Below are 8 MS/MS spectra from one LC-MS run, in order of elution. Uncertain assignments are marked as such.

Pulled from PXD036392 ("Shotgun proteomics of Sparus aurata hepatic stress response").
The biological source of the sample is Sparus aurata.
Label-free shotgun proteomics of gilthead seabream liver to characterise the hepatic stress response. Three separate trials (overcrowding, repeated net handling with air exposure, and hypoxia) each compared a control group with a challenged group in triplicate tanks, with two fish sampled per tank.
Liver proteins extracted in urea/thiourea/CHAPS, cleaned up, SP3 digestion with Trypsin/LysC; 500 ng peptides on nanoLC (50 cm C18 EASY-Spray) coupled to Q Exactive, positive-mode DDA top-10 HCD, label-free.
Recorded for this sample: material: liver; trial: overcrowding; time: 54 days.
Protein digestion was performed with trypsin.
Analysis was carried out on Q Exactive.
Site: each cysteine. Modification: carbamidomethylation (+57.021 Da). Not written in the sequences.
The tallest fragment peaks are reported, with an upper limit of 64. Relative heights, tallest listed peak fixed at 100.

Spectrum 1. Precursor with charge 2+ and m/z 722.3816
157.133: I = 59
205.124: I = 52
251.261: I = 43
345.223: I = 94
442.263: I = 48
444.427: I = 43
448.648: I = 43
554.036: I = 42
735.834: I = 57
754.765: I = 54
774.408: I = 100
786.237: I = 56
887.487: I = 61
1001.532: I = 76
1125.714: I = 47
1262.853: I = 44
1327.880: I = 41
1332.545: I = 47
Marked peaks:
345.223 y3
774.408 y7
887.487 y8
1001.532 y9
157.133 a2
Shortlist: {"IAGNSNLNTVDGLR": 0.90}
Explained intensity: 39%; Observed mass: 1442.749 Da; Residues the ladder does not order: I1-S5, N8-D11, G12-R14

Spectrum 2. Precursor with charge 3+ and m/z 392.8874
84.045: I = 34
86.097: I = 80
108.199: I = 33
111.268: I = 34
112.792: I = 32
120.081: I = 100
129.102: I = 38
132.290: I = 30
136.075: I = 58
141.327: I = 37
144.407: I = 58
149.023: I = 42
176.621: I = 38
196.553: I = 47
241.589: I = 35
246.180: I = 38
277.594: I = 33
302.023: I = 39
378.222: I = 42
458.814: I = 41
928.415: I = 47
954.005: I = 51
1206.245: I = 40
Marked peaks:
246.180 y2
129.102 b2++
84.045 imm. E-H2O
86.097 imm. L/I
Shortlist: {"KKEDLSETVK": 0.60}
Observed mass: 1175.640 Da

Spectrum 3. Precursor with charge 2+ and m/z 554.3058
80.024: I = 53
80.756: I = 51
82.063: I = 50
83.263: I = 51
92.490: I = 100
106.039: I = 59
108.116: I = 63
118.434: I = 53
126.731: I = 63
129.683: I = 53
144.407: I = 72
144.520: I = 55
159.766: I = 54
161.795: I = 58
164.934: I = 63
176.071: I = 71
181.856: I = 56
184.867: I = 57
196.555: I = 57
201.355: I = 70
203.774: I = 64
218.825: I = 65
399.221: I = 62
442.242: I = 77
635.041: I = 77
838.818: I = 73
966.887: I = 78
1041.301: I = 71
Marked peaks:
399.221 b4
Shortlist: {"VVEATAYGLGK": 0.60}
Observed mass: 1106.597 Da

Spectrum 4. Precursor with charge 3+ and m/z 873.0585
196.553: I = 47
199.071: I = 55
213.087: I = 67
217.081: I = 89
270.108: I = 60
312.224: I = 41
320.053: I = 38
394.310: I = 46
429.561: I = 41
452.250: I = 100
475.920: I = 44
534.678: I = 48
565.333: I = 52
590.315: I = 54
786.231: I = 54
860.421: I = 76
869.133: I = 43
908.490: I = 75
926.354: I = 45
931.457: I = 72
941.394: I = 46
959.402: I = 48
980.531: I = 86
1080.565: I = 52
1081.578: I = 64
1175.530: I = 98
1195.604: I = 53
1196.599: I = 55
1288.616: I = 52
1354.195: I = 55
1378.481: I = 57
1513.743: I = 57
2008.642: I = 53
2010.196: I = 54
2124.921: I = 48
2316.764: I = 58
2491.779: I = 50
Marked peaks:
860.421 y6
931.457 y7
1175.530 y9
1288.616 y10
959.402 b10
941.394 b10-H2O
Shortlist: {"QAGAGQTESEPDGTIDEAEQLEWR": 0.60}
Observed mass: 2616.154 Da

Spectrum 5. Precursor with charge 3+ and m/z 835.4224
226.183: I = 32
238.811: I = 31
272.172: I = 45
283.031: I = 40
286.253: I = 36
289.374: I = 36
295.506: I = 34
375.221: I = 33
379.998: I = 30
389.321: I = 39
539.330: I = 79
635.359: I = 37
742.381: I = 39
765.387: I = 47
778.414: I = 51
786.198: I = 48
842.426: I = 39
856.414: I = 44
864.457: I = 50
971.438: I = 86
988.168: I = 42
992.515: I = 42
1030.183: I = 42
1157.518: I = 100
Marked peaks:
272.172 y2
539.330 y5
856.414 y8
971.438 y9
1157.518 y10
765.387 b7
864.457 b8
992.515 b9
Shortlist: {"ILHESGQVQIELWDSDDAPVPR": 0.90}
Explained intensity: 45%; Protein: Glyoxylate reductase/hydroxypyruvate reductase (grhprb, A0A671UDP4); Protein positions: 52-73; Observed mass: 2503.245 Da; Residues the ladder does not order: I1-Q7, I10-L12, S15-D17, A18-V20, P21-R22

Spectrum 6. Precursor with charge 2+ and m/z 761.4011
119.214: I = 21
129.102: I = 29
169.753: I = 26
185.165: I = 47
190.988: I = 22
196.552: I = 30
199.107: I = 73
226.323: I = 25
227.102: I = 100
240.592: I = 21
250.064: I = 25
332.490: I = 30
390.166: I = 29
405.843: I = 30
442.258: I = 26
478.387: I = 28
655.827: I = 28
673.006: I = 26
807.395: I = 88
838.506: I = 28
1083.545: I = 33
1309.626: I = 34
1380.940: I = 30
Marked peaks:
807.395 y7
1083.545 y9
1309.626 y11
129.102 y1-H2O
185.165 a2
390.166 internal PEY
Shortlist: {"VLPEYLSNWTTAK": 0.90}
Explained intensity: 31%; Protein: Apoptosis-inducing factor 1, mitochondrial (AIFM1, A0A671W916); Protein positions: 548-560; Observed mass: 1520.788 Da; Residues the ladder does not order: V1-L2, P3-E4, Y5-L6, S7-K13

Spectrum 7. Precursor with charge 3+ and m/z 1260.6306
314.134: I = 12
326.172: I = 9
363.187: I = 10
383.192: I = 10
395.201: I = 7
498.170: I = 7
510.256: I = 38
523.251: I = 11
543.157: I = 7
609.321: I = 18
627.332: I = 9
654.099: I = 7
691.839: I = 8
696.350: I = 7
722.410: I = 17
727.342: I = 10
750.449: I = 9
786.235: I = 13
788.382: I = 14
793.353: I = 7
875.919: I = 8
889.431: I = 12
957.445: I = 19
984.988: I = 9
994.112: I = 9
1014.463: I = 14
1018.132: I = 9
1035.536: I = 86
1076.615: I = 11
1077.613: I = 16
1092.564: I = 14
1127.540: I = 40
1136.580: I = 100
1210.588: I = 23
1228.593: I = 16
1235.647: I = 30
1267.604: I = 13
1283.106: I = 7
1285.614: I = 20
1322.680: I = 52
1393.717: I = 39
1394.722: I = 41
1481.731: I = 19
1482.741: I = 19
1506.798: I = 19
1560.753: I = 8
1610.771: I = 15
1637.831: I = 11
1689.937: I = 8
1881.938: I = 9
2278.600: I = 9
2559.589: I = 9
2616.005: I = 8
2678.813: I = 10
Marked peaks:
363.187 y3
510.256 y4
609.321 y5
722.410 y6
1035.536 y9
1136.580 y10
1235.647 y11
1322.680 y12
1393.717 y13
1506.798 y14
1637.831 y15
957.445 b9
1014.463 b10
1127.540 b11
1228.593 b12
1285.614 b13
691.839 b14++
1481.731 b15
1610.771 b16
1881.938 b19
984.988 b20++
1210.588 b12-H2O
1267.604 b13-H2O
875.919 b18-H2O++
314.134 internal PTD
326.172 internal PVE
383.192 internal GPVE
1394.722 y13 isotope
1482.741 b15 isotope
Shortlist: {"IDFTASHNAGLTGPVEGTLSSSMLASVTPTDLVFDTK": 0.99}
Explained intensity: 75%; Observed mass: 3778.870 Da; Residues the ladder does not order: I1-A9, G17-L19, P29-D31, D35-K37

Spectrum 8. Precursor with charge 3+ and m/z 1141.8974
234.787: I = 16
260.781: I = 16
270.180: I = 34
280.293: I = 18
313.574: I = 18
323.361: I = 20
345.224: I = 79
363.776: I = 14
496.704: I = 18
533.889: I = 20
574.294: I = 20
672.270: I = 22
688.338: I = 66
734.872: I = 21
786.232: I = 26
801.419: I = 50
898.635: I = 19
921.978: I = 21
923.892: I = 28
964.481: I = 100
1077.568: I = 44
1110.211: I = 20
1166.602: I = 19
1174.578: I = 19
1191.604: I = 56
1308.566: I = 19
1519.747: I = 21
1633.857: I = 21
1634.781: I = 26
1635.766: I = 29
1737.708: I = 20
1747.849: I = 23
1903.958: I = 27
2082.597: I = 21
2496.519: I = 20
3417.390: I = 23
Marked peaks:
345.224 y3
574.294 y5
688.338 y6
801.419 y7
964.481 y8
1077.568 y9
1191.604 y10
1519.747 y13
1634.781 y14
1747.849 y15
1903.958 y17
1308.566 b12
1174.578 y10-NH3
672.270 b7-NH3
270.180 internal VLG
Shortlist: {"ANMDGTVLDDYLVLGVLDNDVNLYLNNDGLR": 0.90}
Explained intensity: 59%; Observed mass: 3422.670 Da; Residues the ladder does not order: A1-L12, V13-L14, G15-V16, N19-V21, N27-D28, G29-R31